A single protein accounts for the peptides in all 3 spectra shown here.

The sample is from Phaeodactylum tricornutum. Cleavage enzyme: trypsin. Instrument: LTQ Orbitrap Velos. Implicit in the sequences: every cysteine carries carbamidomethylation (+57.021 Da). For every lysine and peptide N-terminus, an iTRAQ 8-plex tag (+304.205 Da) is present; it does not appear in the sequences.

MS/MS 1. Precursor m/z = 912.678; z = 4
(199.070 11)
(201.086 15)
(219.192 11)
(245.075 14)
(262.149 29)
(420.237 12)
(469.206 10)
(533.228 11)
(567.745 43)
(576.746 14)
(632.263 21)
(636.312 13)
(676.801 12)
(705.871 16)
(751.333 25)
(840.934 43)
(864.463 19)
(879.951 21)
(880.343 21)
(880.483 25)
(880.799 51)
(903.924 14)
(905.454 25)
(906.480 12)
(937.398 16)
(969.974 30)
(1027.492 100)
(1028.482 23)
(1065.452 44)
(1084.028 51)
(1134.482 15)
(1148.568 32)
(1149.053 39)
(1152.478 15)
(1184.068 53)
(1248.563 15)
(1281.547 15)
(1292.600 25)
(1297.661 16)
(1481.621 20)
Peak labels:
y2 +SR: 262.149
y8: 1297.661
y9 2+ +I: 705.871
y12 2+ +GNV: 840.934
y13 2+ +E: 905.454
y14 2+ +E: 969.974
y15 2+ +D: 1027.492
y16 2+ +I: 1084.028
y17 2+ +E: 1148.568
y18 2+ +A: 1184.068
b1 +D: 420.237
b3 +SE: 636.312
b4 +D: 751.333
b6 +EG: 937.398
b7 +Q: 1065.452
b8 +S: 1152.478
b9 +E: 1281.547
b11 +AE: 1481.621
b8-H2O: 1134.482
int(EA): 201.086
int(ED): 245.075
Likeliest peptide: DSEDEGQSEAEIDEEGNVIETEEKDSR
How sure: near certain, 99%

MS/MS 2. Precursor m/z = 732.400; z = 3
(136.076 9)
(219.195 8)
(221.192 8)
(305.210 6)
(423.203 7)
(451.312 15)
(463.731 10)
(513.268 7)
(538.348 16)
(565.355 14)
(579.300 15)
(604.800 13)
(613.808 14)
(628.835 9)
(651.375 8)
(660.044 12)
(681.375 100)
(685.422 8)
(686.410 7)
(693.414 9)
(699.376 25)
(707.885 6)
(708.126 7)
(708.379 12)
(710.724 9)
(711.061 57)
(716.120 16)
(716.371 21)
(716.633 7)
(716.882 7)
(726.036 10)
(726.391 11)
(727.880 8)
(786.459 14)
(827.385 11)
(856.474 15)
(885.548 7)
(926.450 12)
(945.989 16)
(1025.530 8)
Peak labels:
y1 +K: 451.312
y2 +N: 565.355
y3 +Q: 693.414
y4 +Y: 856.474
b4: 827.385
b5 +V: 926.450
b6 +V: 1025.530
parent-H2O 3+: 726.391
Y immonium: 136.076
whole tag: 305.210
Likeliest peptide: M(+15.99)M(+15.99)DIVVNSLYQNK
How sure: very likely, 90%

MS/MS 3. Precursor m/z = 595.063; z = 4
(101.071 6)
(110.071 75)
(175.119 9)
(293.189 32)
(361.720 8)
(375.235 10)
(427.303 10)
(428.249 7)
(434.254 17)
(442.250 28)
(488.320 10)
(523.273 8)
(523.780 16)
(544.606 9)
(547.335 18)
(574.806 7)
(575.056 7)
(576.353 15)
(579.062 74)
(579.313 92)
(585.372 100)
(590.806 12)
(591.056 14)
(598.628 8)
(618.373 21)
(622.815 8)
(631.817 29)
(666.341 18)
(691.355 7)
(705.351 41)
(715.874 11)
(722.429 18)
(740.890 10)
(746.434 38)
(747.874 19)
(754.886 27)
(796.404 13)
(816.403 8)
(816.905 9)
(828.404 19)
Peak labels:
y1 +R: 175.119
y3 +SL: 375.235
y4 +I: 488.320
y5 +P: 585.372
y5 2+: 293.189
y6 +H: 722.429
y6 2+: 361.720
y11 2+: 666.341
y12 2+ +Y: 747.874
y13 2+ +H: 816.403
y13 3+: 544.606
b1 +E: 434.254
b2 +L: 547.335
b3 +A: 618.373
b4 +Q: 746.434
b5 2+ +H: 442.250
b6 2+ +Y: 523.780
b8 2+ +SE: 631.817
b9 2+ +F: 705.351
b10 2+ +V: 754.886
b11 2+ +M(+15.99): 828.404
y12-CH4SO 2+: 715.874
parent-CH4SO 4+: 579.062
parent-NH3 4+: 590.806
Q immonium: 101.071
H immonium: 110.071
parent-CH4SO 4+ isotope: 579.313
parent-NH3 4+ isotope: 591.056
y13 2+ isotope: 816.905
Likeliest peptide: ELAQHYSEFVM(+15.99)HPISLR
How sure: near certain, 99%

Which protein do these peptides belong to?
Heat shock protein 90 (PTTT1_LOCUS36965, A0A8J9SS28).

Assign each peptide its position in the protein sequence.
MMDIVVNSLYQNK (19-31), ELAQHYSEFVMHPISLR (204-220), DSEDEGQSEAEIDEEGNVIETEEKDSR (425-451).

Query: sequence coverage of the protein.
Coverage = 57/716 residues = 8%.